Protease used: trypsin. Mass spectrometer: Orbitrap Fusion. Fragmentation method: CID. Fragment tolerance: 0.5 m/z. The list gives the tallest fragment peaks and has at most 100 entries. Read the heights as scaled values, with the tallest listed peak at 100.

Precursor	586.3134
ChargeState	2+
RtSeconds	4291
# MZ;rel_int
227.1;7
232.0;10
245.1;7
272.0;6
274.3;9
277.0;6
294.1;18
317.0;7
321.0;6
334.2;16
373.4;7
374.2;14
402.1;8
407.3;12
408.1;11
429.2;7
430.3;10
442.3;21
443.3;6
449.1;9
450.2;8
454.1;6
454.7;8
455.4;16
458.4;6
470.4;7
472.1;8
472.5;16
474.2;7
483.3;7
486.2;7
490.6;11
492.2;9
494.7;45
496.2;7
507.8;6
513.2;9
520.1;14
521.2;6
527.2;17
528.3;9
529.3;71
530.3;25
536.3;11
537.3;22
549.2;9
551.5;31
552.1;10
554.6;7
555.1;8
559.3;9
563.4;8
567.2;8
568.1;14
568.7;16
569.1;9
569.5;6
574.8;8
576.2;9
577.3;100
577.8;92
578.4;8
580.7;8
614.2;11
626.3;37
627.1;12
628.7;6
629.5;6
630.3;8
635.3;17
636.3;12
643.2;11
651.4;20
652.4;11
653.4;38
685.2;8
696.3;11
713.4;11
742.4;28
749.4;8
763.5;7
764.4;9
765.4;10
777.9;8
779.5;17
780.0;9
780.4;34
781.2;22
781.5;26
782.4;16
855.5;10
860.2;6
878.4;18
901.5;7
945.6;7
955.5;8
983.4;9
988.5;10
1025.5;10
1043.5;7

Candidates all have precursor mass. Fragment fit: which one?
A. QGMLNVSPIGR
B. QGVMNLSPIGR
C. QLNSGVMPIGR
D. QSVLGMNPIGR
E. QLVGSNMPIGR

Option A. Compare the matched b and y ions: 10 for A, 6 for B, 4 for C, 4 for D and 3 for E.

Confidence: almost certain
Peak annotations: {"y_2": 232.0, "b_3": 317.0, "a_4": 402.1, "b_4": 430.3, "y_4": 442.3, "y_4 iso1": 443.3, "b_5-17": 527.2, "y_5": 529.3, "y_5 iso1": 530.3, "precursor-18^2+": 577.3, "b_6-17": 626.3, "b_6-17 iso1": 627.1, "b_6": 643.2, "b_7-17": 713.4, "y_7": 742.4, "y_8": 855.5, "y_10": 1043.5}